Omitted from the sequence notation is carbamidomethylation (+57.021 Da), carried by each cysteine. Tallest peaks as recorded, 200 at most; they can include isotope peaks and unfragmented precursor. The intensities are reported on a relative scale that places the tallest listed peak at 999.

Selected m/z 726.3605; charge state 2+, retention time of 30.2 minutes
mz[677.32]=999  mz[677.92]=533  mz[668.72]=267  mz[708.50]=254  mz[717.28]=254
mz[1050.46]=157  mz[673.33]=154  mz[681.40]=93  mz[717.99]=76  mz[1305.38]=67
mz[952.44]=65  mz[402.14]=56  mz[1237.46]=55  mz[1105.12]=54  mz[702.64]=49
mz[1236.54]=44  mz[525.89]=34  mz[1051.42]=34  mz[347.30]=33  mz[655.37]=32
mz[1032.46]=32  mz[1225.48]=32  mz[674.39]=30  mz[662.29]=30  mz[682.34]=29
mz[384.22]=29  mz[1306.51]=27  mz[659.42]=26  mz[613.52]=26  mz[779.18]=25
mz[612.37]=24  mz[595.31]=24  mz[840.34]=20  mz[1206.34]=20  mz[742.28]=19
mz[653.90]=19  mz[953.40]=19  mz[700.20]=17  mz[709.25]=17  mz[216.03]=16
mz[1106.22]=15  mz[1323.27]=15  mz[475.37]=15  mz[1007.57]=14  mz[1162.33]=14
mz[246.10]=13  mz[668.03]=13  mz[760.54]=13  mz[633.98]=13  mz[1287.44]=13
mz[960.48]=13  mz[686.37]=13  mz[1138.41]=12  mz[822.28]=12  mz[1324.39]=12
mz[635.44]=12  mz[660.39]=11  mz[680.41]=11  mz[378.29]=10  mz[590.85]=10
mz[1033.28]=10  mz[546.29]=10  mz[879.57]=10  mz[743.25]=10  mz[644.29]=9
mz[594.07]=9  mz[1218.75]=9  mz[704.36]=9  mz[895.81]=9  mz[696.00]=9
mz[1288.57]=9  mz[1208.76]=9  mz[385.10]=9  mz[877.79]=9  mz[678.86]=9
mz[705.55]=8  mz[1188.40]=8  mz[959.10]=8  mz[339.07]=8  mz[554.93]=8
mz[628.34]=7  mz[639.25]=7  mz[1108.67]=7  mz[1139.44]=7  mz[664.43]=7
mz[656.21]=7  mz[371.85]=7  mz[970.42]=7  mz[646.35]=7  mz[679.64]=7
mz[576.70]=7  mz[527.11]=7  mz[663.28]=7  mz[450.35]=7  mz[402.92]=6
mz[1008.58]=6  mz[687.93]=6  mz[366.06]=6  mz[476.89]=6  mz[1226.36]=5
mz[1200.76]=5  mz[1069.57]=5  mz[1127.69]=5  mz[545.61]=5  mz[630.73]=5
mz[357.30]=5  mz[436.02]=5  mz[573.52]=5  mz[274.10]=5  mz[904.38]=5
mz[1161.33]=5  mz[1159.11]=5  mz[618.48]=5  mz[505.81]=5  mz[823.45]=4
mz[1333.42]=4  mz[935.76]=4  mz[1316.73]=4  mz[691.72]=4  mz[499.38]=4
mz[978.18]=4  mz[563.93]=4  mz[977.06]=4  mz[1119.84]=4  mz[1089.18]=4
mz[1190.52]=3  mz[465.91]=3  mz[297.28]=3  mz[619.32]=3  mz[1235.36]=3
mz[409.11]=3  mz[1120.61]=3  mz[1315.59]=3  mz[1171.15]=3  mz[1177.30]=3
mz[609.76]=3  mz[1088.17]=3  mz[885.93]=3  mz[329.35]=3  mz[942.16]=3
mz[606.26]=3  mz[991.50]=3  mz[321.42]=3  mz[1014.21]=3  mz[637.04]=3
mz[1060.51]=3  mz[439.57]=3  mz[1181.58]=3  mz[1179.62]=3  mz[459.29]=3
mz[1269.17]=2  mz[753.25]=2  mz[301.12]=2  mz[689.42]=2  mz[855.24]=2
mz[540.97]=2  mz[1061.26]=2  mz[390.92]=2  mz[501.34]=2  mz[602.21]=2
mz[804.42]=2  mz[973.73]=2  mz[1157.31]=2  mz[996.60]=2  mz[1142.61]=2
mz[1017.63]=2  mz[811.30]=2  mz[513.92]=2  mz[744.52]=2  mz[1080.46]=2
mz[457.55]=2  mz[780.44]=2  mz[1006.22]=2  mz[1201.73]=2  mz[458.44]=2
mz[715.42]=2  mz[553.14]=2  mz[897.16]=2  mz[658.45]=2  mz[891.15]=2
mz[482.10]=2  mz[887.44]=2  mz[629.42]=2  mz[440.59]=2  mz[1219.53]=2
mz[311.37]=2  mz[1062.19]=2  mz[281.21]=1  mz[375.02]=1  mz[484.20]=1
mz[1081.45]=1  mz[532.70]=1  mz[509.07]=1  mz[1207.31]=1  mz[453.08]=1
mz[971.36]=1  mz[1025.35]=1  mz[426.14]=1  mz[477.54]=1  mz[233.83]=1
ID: KSGEPLS[Phospho]PTQTVK, 99%
Precursor mass error: -0.3 ppm
Bonds covered: 6 of 12
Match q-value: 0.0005
From protein: Acrosomal protein KIAA1210 (Kiaa1210, E9Q0C6)
Species: Mus musculus
Precursor neutral mass: 1450.706 Da
Order not fixed by the main ion series: G3-E4, P5-L6, P8-Q10, T11-K13
Peak labels:
y3	347.30
b4-18	384.22
b4	402.14
y9^2	525.89
b6-17	595.31
b6	612.37
y12-98^2	613.52
y6-18	655.37
y6-18 13C	656.21
y12^2	662.29
y6	673.33
y6 13C	674.39
precursor-98^2	677.32
b7-98	681.40
b7-98 13C	682.34
precursor-18^2	717.28
b7	779.18
y7	840.34
y9-98	952.44
y9-98 13C	953.40
y9-18	1032.46
y9-18 13C	1033.28
y9	1050.46
y9 13C	1051.42
y12-98	1225.48
y12-98 13C	1226.36
y11	1236.54

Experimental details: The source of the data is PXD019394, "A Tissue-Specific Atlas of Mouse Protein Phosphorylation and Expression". organism=Mus musculus. Sample conditions: run type: fraction series; material: testis; extract: phosphopeptides, SCX-IMAC enrichment; fraction: 10. Digestion protease: trypsin. The fragmentation method was CID, and the measurements were made on LTQ Orbitrap. Expect fragment mass errors of up to 0.5 m/z.